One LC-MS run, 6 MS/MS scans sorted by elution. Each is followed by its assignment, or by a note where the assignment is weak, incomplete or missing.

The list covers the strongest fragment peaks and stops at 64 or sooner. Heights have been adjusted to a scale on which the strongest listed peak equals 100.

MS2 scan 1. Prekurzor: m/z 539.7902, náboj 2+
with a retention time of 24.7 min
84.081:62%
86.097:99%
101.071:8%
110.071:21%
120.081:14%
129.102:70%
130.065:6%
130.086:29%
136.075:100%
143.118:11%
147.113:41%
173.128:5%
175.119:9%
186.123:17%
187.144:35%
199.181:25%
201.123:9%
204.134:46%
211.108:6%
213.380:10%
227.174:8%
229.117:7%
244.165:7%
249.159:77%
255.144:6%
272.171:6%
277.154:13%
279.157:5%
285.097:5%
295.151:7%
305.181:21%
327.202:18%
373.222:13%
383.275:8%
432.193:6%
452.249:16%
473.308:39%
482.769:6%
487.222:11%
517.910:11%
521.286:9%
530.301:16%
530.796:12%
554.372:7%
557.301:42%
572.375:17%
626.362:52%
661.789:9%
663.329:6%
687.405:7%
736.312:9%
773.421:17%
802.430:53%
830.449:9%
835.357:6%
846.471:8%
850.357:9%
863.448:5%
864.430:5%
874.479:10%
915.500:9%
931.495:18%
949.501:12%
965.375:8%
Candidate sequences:
  YLDDVPTKK	0.95
Modified residues: none | Monoisotopic mass: 1077.5706 Da | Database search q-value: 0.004 | Stretches of unproven order: Y1-L2, P6-K8
Matched peaks: y1 = 147.113, y4 = 473.308, y5 = 572.375, y6 = 687.405, y7 = 802.430, b2 = 277.154, y1-H2O = 129.102, y1-NH3 = 130.086, y5-H2O = 554.372, a2 = 249.159, internal-PTK = 327.202, immonium K-NH3 = 84.081, immonium L/I = 86.097, immonium Y = 136.075

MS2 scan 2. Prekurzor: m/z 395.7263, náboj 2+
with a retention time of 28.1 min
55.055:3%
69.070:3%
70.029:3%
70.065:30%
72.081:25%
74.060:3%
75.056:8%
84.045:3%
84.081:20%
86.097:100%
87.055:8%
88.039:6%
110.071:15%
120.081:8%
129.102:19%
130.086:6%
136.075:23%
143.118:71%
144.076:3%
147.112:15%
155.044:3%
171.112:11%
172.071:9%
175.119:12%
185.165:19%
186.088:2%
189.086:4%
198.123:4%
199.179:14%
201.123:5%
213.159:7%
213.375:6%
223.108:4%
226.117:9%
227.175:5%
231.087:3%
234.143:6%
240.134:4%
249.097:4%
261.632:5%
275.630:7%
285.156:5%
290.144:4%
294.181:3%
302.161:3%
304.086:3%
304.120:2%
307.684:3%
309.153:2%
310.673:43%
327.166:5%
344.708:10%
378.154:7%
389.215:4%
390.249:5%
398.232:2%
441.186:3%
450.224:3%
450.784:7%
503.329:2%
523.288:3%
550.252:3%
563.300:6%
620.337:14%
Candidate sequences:
  GIPQTFK	0.30
Matched peaks: y1 = 147.112, y2 = 294.181, y4 = 523.288, y5 = 620.337, y5²⁺ = 310.673, b2 = 171.112, y1-H2O = 129.102, y1-NH3 = 130.086, y5-NH3²⁺ = 302.161, a2 = 143.118, internal-PQ-CO = 198.123, internal-PQ = 226.117, internal-PQT-H2O = 309.153, internal-PQT = 327.166, immonium P = 70.065, immonium T = 74.060, immonium Q-NH3 = 84.045, immonium K-NH3 = 84.081, immonium L/I = 86.097, immonium F = 120.081

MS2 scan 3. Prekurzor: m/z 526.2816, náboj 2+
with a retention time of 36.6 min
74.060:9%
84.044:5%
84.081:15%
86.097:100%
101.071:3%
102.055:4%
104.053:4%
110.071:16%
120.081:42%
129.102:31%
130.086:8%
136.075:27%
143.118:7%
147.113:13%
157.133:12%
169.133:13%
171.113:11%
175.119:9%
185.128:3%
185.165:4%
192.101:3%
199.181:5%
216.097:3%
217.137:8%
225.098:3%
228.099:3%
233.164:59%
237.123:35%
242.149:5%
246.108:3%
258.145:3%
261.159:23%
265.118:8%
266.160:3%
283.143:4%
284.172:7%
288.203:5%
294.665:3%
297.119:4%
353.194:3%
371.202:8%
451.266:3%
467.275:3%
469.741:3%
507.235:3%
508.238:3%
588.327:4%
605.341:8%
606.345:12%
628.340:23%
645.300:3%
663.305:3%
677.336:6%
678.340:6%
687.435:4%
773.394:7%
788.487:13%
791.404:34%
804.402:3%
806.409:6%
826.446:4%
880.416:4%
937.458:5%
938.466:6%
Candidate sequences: unidentified

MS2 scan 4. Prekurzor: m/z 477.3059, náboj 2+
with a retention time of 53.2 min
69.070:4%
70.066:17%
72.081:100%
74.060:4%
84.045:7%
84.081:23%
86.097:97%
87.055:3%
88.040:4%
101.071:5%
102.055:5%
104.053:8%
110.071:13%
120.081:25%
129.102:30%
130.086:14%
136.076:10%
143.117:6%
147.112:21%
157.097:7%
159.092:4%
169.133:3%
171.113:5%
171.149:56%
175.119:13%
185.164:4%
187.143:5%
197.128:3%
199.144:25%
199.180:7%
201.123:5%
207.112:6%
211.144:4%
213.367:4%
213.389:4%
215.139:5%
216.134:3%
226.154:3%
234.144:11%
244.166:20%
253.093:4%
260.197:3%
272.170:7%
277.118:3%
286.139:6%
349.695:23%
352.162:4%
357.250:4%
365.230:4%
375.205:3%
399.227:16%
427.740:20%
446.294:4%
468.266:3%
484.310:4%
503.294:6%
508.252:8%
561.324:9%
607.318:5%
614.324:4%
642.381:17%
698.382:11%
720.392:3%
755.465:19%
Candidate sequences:
  VVIGLDLPK	0.75
Matched peaks: y1 = 147.112, y2 = 244.166, y3 = 357.250, y6 = 642.381, y7 = 755.465, b2 = 199.144, y1-H2O = 129.102, y1-NH3 = 130.086, y2-H2O = 226.154, a2 = 171.149, internal-IG-CO = 143.117, internal-IG = 171.113, internal-LP = 211.144, internal-GLD = 286.139, internal-IGLD = 399.227, immonium P = 70.066, immonium V = 72.081, immonium K-NH3 = 84.081, immonium L/I = 86.097, immonium D = 88.040

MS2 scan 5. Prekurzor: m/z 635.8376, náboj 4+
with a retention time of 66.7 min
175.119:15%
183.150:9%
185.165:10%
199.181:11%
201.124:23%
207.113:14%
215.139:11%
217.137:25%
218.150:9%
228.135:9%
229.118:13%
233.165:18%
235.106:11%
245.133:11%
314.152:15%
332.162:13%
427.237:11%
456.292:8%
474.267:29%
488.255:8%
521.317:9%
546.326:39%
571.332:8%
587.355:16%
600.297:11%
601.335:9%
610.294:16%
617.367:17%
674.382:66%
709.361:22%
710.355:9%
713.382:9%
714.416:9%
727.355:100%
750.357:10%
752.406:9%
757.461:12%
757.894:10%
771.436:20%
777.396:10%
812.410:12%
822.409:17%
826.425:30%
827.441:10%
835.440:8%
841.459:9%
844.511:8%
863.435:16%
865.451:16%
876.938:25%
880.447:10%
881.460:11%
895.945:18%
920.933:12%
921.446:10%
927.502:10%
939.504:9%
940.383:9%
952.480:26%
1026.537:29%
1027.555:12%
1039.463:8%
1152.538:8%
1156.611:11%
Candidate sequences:
  MKLDILVFGAHPDDAELGAGGTIAK as its M+1 isotope	0.90
Modified residues: none | Monoisotopic mass: 2538.3152 Da | Stretches of unproven order: M1-D4, V7-A15, G20-I23, A24-K25
Matched peaks: y2 = 218.150, y6 = 546.326, y7 = 617.367, y8 = 674.382, y21²⁺ = 1026.537, b4 = 488.255, b5 = 601.335, b6 = 714.416, b15²⁺ = 812.410, b16²⁺ = 876.938, y2-NH3 = 201.124, y13-H2O²⁺ = 600.297

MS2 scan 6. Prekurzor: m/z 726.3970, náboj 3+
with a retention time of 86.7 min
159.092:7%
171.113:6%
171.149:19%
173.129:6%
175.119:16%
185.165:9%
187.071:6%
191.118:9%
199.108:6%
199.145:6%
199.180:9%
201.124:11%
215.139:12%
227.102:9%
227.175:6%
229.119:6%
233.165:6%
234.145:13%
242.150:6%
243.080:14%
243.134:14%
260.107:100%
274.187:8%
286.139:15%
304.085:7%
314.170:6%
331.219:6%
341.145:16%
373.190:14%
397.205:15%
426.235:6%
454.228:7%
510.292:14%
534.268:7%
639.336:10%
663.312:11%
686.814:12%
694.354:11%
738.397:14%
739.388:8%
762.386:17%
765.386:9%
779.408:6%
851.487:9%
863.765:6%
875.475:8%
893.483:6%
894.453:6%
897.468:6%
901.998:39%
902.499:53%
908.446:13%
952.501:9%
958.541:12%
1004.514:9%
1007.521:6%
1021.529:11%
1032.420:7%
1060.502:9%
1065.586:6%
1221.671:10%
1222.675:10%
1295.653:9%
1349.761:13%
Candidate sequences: no reliable match

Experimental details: The biological material was derived from Maribacter sp. MAR_2009_72. The sample: strain: MAR_2009_72 (DSM 29384); material: cells; medium: HaHa_100V with 0.3 g/L casamino acids; treatment: galactose; dose: 2 g/L; time: harvest at OD600 0.25. Proteins were digested with trypsin. Setup: Q Exactive HF, HCD.